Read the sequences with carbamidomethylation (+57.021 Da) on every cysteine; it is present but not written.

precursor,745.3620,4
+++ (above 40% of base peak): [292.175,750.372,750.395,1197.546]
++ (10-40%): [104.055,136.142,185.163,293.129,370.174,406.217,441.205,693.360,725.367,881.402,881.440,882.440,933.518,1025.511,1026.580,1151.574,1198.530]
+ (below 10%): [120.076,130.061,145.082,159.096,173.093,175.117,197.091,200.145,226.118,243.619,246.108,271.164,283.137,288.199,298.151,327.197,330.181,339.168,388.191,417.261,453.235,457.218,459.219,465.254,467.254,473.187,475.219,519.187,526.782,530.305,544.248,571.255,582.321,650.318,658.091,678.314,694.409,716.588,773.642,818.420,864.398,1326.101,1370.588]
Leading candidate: LVNANNHGLFAATSGAATAGDGSMGYNQIR
Match confidence: probable, 90%
Formula: C125H196N40O43S
Theoretical neutral mass: 2977.4101 Da
Mass error: +3.0 ppm
Share of listed intensity explained: 46%
Bonds covered: 11 of 29
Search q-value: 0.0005
Explained peaks:
175.117 y_1 +R
288.199 y_2 +I
530.305 y_4 +NQ
693.360 y_5 +Y
750.395 y_6 +G
881.440 y_7 +M
441.205 y_7++
1025.511 y_9 +GS
1197.546 y_11 +GD
327.197 b_3 +LVN
933.518 b_9
467.254 b_9++
1151.574 b_11 +FA
864.398 y_7-NH3
725.367 b_15-H2O++
882.440 b_19-H2O++
185.163 a_2
173.093 int AT
246.108 int TSG
104.055 immonium M
1198.530 y_11 13C

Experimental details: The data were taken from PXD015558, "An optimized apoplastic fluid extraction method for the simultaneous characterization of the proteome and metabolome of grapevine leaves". The material is from Vitis vinifera. Sample details: material: leaf apoplastic fluid; extract: apoplastic proteins, methanol/ammonium acetate precipitated, in-gel trypsin digest. Proteins were digested with trypsin. Acquisition instrument: TripleTOF 6600.